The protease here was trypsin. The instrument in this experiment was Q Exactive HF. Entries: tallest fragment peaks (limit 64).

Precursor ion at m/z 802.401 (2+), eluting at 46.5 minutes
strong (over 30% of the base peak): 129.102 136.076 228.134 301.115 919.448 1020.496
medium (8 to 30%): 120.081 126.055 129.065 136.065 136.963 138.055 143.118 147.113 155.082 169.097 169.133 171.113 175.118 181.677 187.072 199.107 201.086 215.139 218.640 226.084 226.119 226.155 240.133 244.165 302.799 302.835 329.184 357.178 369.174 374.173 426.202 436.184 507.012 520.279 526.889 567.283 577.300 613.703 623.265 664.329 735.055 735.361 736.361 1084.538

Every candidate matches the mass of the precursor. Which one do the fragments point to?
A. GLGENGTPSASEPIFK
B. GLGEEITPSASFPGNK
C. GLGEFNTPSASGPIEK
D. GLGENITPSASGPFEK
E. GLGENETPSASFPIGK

Result: D, GLGENITPSASGPFEK. Matched fragment ions of the b and y series: 4 for A, 4 for B, 4 for C, 11 for D and 4 for E.

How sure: 99%
Identified fragments:
y9: 919.448
y1-H2O: 129.102
y10: 1020.496
b3: 228.134
int(GEN): 301.115
y4: 520.279
y6: 664.329
y5: 577.300
a2: 143.118
imm(F): 120.081
y1: 147.113
b2: 171.113
b12: 1084.538
int(PFE): 374.173
a4: 329.184
y7: 735.361
b6-NH3: 567.283
b4: 357.178